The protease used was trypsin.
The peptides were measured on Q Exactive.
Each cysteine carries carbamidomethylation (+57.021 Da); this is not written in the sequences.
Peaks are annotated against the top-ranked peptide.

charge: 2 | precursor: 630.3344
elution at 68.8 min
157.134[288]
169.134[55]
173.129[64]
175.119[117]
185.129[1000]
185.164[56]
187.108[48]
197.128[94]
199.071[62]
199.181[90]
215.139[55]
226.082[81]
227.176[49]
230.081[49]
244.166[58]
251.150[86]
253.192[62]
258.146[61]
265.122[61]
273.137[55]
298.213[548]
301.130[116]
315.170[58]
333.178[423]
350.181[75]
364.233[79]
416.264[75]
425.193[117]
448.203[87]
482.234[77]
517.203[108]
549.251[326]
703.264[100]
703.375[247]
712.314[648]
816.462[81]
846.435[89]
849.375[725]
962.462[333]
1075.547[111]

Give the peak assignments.
333.178 -> y3+ +GEK | 448.203 -> y4+ +D | 549.251 -> y5+ +T | 712.314 -> y6+ +Y | 849.375 -> y7+ +H | 425.193 -> y7++ | 962.462 -> y8+ +L | 1075.547 -> y9+ +L | 185.129 -> b2+ +IA | 298.213 -> b3+ +L | 258.146 -> y2-H2O+ | 315.170 -> y3-H2O+ | 157.134 -> a2+ | 199.181 -> int. LL-CO | 227.176 -> int. LL | 251.150 -> int. LH | 273.137 -> int. HY-CO | 301.130 -> int. HY | 364.233 -> int. LLH | 517.203 -> int. HYTD

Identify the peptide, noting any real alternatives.
IALLHYTDGEK (confident)

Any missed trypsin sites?
None.